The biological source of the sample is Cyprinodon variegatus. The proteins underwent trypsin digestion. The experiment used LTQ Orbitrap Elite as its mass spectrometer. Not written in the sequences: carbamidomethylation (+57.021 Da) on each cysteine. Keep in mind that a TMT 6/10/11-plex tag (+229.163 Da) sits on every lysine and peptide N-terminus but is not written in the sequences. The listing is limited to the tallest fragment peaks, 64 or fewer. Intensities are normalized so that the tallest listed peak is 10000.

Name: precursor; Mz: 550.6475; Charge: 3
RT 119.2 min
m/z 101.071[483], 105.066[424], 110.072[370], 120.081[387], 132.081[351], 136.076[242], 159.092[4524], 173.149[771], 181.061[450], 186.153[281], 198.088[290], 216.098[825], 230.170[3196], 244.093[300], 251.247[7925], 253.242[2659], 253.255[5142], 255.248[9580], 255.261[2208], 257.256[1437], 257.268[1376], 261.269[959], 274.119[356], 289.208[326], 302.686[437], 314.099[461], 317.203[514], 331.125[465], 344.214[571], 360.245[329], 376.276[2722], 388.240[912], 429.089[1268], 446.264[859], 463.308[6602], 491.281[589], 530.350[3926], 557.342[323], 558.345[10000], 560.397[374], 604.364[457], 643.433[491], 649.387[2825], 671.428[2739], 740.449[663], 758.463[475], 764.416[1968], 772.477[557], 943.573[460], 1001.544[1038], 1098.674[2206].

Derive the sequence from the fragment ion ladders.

With m/z 550.6475 and charge 3+, the precursor has a neutral mass of 1648.921 Da.

y series, read from the C-terminus, beginning at water plus a proton (19.018):
y1 376.276: +357.258 = K(+229.16)
y2 463.308: +87.032 = S
y3 649.387: +186.079 = W
y4 764.416: +115.029 = D
Difference between MH+ and the last y ion: 885.51 = a stretch of undetermined residues

b ladder, read from the N-terminal end, beginning with a proton (1.007):
b1 317.203: +316.196 = S with the terminal +229.16
b2 388.240: +71.037 = A
b4 558.345: +170.105 = a gap that may be A + V, or G + L/I (this step gives no order)
b5 671.428: +113.083 = L/I
b6 758.463: +87.035 = S
b8 1001.544: +243.081 = a gap that may be D + Q, or E + N, or G + W (this step gives no order)
Remaining mass between the last b ion and MH+ - H2O: 630.37 = a stretch of undetermined residues

From b 758.463, y 764.416 and the neutral mass: 128.06 = Q

Result: SA[170.105 Da]LSQDWSK, incomplete where a mass is shown. L is written for L/I.

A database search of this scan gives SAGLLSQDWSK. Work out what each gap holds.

The gap of 170.105 is GL, calculated 170.106.
Its calculated mass is 1648.919 Da, and the precursor gives 1648.921.

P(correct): 0.99
Marked peaks: 101.071 is immonium Q | 159.092 is immonium W | 198.088 is internal SQ-H2O | 216.098 is internal SQ | 230.170 is whole tag | 244.093 is internal QD | 274.119 is internal WS | 289.208 is a(1) | 317.203 is b(1) | 331.125 is internal SQD | 360.245 is a(2) | 376.276 is y(1) | 388.240 is b(2) | 463.308 is y(2) | 530.350 is a(4) | 558.345 is b(4) | 643.433 is a(5) | 649.387 is y(3) | 671.428 is b(5) | 740.449 is b(6)-H2O | 758.463 is b(6) | 764.416 is y(4) | 1001.544 is b(8)